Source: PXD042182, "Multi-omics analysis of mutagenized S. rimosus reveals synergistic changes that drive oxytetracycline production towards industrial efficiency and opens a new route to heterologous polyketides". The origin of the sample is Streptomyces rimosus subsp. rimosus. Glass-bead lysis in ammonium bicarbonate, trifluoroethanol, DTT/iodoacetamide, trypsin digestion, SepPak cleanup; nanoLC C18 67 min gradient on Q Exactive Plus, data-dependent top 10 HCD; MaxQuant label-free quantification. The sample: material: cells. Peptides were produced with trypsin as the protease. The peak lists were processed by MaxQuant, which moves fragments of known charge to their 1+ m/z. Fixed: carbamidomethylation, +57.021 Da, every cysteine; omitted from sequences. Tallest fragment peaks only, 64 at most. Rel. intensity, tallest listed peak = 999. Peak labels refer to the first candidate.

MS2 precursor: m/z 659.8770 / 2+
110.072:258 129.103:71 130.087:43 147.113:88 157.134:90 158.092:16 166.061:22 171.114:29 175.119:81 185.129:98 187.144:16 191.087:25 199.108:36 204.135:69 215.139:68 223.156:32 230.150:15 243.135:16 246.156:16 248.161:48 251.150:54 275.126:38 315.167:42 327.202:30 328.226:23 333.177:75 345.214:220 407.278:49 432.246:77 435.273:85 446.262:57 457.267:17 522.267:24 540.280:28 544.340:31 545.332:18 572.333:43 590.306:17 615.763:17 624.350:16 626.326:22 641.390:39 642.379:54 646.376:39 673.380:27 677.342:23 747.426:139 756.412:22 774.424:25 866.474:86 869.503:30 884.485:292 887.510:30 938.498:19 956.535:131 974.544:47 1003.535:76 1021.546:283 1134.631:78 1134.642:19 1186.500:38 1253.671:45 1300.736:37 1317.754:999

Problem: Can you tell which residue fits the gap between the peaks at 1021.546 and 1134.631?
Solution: Observed 113.085, residue mass 113.084, matched to leucine or isoleucine (L/I).

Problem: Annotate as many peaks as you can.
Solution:
  110.072 immonium H
  129.103 y1-H2O
  130.087 y1-NH3
  147.113 y1
  157.134 a2
  171.114 int. PT-CO
  185.129 b2
  187.144 int. TL-CO
  199.108 int. PT
  215.139 int. TL
  223.156 int. IH-CO
  230.150 y2-H2O
  248.161 y2
  251.150 int. IH
  275.126 int. HH
  327.202 y3-H2O
  345.214 y3
  407.278 a4
  432.246 y4
  435.273 b4
  544.340 a5
  545.332 y5
  572.333 b5
  646.376 y6
  673.380 b6
  747.426 y7
  756.412 b7-H2O
  774.424 b7
  866.474 y8-H2O
  869.503 b8-H2O
  884.485 y8
  887.510 b8
  956.535 b9-H2O
  974.544 b9
  1003.535 y9-H2O
  1021.546 y9
  1134.631 y10

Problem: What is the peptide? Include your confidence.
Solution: AIIHHTTLSPTK (99%)